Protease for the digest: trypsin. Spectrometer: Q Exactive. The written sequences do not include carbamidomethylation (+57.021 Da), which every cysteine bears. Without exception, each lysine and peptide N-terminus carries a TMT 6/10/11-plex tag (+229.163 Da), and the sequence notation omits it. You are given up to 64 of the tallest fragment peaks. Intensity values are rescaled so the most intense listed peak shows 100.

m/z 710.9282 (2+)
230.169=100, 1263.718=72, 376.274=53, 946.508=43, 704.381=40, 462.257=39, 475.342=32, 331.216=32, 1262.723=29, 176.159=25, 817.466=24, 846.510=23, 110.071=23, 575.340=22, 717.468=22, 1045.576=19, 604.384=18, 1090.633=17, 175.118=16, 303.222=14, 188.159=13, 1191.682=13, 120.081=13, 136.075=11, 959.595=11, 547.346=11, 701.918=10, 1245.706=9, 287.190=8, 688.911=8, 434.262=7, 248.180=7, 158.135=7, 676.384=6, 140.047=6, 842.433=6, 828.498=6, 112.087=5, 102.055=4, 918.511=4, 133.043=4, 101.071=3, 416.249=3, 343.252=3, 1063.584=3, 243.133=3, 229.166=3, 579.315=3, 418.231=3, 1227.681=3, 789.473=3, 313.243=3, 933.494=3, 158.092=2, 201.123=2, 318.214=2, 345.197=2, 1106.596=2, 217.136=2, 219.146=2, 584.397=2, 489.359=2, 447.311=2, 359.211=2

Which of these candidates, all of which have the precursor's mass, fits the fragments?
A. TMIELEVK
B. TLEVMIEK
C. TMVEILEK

Candidate A: TMIELEVK. Matched b and y ions per candidate: 14 for A, 4 for B and 6 for C.

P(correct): 0.99
Peak annotations: 376.274 is y1 | 475.342 is y2 | 604.384 is y3 | 717.468 is y4 | 846.510 is y5 | 959.595 is y6 | 1090.633 is y7 | 331.216 is b1 | 462.257 is b2 | 575.340 is b3 | 704.381 is b4 | 817.466 is b5 | 946.508 is b6 | 1045.576 is b7 | 828.498 is y5-H2O | 303.222 is a1 | 434.262 is a2 | 547.346 is a3 | 676.384 is a4 | 789.473 is a5 | 918.511 is a6 | 701.918 is parent-H2O^2 | 243.133 is IE internal | 102.055 is imm(E) | 230.169 is whole tag